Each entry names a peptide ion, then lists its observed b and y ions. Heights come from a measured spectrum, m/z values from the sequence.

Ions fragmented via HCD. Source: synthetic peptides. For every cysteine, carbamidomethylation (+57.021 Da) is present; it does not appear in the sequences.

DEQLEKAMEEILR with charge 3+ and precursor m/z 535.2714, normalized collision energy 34
1118.587|0.12 [y9]
989.545|0.18 [y8]
861.450|0.75 [y7]
814.394|0.21 [b7]
790.413|0.50 [y6]
680.369|0.55 [y11^2+]
659.372|0.95 [y5]
616.339|0.86 [y10^2+]
615.262|0.09 [b5]
559.797|0.34 [y9^2+]
530.330|0.75 [y4]
495.276|0.71 [y8^2+]
486.219|0.14 [b4]
401.287|0.46 [y3]
373.135|0.38 [b3]
288.203|0.45 [y2]
245.077|0.84 [b2]
175.119|1.00 [y1]

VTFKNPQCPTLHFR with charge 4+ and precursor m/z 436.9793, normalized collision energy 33
1269.616|0.02 [y10]
1155.573|0.10 [y9]
1058.520|0.05 [y8]
930.461|0.41 [y7]
772.893|0.01 [y12^2+]
770.431|1.00 [y6]
699.359|0.11 [y11^2+]
673.378|0.20 [y5]
635.311|0.09 [y10^2+]
590.330|0.04 [b5]
578.290|0.40 [y9^2+]
572.330|0.25 [y4]
529.764|0.03 [y8^2+]
515.598|0.02 [y12^3+]
466.575|0.05 [y11^3+]
465.734|0.10 [y7^2+]
459.246|0.38 [y3]
385.862|0.05 [y9^3+]
385.719|0.22 [y6^2+]
337.193|0.03 [y5^2+]
322.187|0.18 [y2]
286.669|0.03 [y4^2+]
230.127|0.09 [y3^2+]
225.131|0.01 [y5^3+]
201.123|0.18 [b2]
175.119|0.15 [y1]

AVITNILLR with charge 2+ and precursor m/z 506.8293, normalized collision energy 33
842.546|0.89 [y7]
729.462|1.00 [y6]
628.414|0.42 [y5]
612.372|0.01 [b6]
514.371|0.11 [y4]
421.777|0.03 [y7^2+]
401.287|0.16 [y3]
385.245|0.02 [b4]
365.235|0.01 [y6^2+]
288.203|0.08 [y2]
284.197|0.07 [b3]
175.119|0.12 [y1]
171.113|0.41 [b2]

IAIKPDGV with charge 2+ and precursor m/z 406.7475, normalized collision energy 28
699.404|0.63 [y7]
695.409|0.04 [b7]
638.387|0.02 [b6]
628.366|0.48 [y6]
515.282|0.29 [y5]
387.187|1.00 [y4]
314.687|0.01 [y6^2+]
298.213|0.01 [b3]
290.135|0.02 [y3]
185.128|0.28 [b2]
175.108|0.03 [y2]
118.086|0.07 [y1]

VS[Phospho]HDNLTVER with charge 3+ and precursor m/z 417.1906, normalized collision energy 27
846.432|0.03 [y7]
746.287|0.02 [b6]
633.203|0.11 [b5]
617.362|0.05 [y5]
575.748|0.02 [y9^2+]
504.278|1.00 [y4]
403.230|0.99 [y3]
373.647|0.01 [b6^2+]
317.105|0.10 [b5^2+]
304.162|0.32 [y2]
252.642|0.05 [y4^2+]
202.119|0.04 [y3^2+]
175.119|0.21 [y1]

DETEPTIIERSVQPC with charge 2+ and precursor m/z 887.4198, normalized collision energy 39
1498.738|0.04 [b13]
1428.715|0.02 [y12]
1370.680|0.02 [b12]
1299.673|0.32 [y11]
1271.611|0.02 [b11]
1202.620|0.05 [y10]
1184.579|0.03 [b10]
1101.572|0.06 [y9]
988.488|0.17 [y8]
875.404|0.08 [y7]
746.361|0.08 [y6]
475.167|0.03 [b4]
346.124|0.11 [b3]
276.101|1.00 [y2]
245.077|0.35 [b2]
179.048|0.58 [y1]

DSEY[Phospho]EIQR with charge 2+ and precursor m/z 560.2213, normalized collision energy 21
945.324|0.12 [b7]
917.376|0.40 [y6]
817.265|0.13 [b6]
788.334|1.00 [y5]
704.181|0.18 [b5]
575.138|0.16 [b4]
545.304|0.37 [y4]
502.708|0.34 [y7^2+]
459.192|0.80 [y6^2+]
416.262|0.23 [y3]
332.109|0.14 [b3]
303.178|0.37 [y2]
203.066|0.26 [b2]
175.119|0.40 [y1]

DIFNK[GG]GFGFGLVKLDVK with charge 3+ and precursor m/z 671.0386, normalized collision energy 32
1537.816|0.06 [b13]
1279.741|0.18 [y12]
1222.719|0.05 [y11]
1197.569|0.03 [b10]
1075.651|0.19 [y10]
1018.630|0.06 [y9]
993.479|0.02 [b8]
936.457|0.03 [b7]
891.999|0.43 [y15^2+]
883.467|0.15 [b15^2+]
871.561|0.28 [y8]
825.954|0.02 [b14^2+]
818.464|0.28 [y14^2+]
814.540|0.07 [y7]
789.389|0.03 [b6]
769.412|0.14 [b13^2+]
761.443|0.34 [y13^2+]
732.367|0.08 [b5]
701.456|0.24 [y6]
640.374|0.37 [y12^2+]
611.863|0.06 [y11^2+]
602.387|0.27 [y5]
538.329|0.09 [y10^2+]
509.818|0.05 [y9^2+]
490.230|0.04 [b4]
474.292|0.15 [y4]
436.284|0.05 [y8^2+]
376.187|0.07 [b3]
361.208|0.10 [y3]
351.231|0.03 [y6^2+]
246.181|1.00 [y2]
229.118|0.39 [b2]
147.113|0.28 [y1]

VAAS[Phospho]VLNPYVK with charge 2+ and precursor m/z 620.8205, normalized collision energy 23
1141.565|0.05 [y10]
1094.528|0.06 [b10]
1070.528|0.18 [y9]
999.491|0.16 [y8]
995.460|0.02 [b9]
832.493|0.10 [y7]
735.344|0.13 [b7]
733.424|0.57 [y6]
620.340|1.00 [y5]
571.286|0.21 [y10^2+]
535.768|0.27 [y9^2+]
508.217|0.09 [b5]
506.297|0.53 [y4]
409.245|0.02 [y3]
409.148|0.02 [b4]
246.181|0.06 [y2]
242.150|0.15 [b3]
171.113|0.29 [b2]
147.113|0.16 [y1]

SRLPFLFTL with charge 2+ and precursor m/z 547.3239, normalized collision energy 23
962.546|0.25 [b8]
861.498|1.00 [b7]
737.423|0.02 [y6]
714.430|0.57 [b6]
601.346|0.12 [b5]
493.302|0.01 [y4]
481.777|0.53 [b8^2+]
431.253|0.24 [b7^2+]
380.218|0.13 [y3]
357.719|0.05 [b6^2+]
357.224|0.04 [b3]
244.140|0.01 [b2]
233.150|0.67 [y2]
132.102|0.11 [y1]